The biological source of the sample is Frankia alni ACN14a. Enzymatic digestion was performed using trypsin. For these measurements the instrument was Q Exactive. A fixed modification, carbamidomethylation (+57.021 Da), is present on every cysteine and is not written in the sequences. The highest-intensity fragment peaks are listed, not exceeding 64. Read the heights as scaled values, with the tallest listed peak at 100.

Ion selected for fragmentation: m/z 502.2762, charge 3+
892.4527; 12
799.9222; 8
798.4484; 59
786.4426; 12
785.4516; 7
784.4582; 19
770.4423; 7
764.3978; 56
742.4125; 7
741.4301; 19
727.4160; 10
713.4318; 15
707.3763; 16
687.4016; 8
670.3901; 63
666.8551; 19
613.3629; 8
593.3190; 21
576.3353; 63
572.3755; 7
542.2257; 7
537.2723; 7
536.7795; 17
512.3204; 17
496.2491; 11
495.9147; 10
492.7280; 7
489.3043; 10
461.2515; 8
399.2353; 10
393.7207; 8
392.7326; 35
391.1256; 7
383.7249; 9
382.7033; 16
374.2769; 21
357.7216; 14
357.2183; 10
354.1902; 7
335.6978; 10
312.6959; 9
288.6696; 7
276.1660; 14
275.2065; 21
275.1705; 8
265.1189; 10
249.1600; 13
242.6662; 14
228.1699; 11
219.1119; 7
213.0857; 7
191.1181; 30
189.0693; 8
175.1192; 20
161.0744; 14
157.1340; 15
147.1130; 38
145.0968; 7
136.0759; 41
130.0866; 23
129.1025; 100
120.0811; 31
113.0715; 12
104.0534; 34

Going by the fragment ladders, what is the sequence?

The precursor at m/z 502.2762, charge 3+, has a neutral mass of 1503.807 Da.

y series, C-terminal residue first, counted from water plus a proton (19.018):
y1 147.1130: +128.0952 = K
y2 275.2065: +128.0935 = K
y3 374.2769: +99.0704 = V
y4 489.3043: +115.0274 = D
y5 576.3353: +87.0310 = S
y6 707.3763: +131.0410 = M
y7 764.3978: +57.0215 = G
y 892.4527: +128.0549 = tentatively Q, or A + G, order unknown
End of the y ladder to MH+: 612.36 = an open gap

The b series goes from the N-terminus, and its starting value is a proton (1.007):
b 399.2353: +398.2280 = an open gap
b 512.3204: +113.0851 = L/I
b 613.3629: +101.0425 = T
b 670.3901: +57.0272 = G
b 741.4301: +71.0400 = A
b 798.4484: +57.0183 = G

The steps fix (398.2280 Da)LTGAGMSDVKK, where a mass stands for residues that they leave open. Each L may be isoleucine.

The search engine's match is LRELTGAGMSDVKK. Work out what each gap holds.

LRE accounts for the 398.2280 gap (calc. 398.228).
Peptide mass: 1503.808 Da (calculated).

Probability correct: 99%
Peaks accounted for:
129.1025 y1-H2O
670.3901 b6
576.3353 y5
798.4484 b8
764.3978 y7
147.1130 y1
104.0534 Imm-M
191.1181 b3-H2O^2+
130.0866 y1-NH3
275.2065 y2
374.2769 y3
741.4301 b7
512.3204 b4
382.7033 y7^2+
707.3763 y6
713.4318 a7
161.0744 GM-CO internal
892.4527 y9
228.1699 VK internal
489.3043 y4
335.6978 b6^2+
399.2353 b3
189.0693 GM internal
613.3629 b5
354.1902 y6^2+
391.1256 GMSD internal
288.6696 y5^2+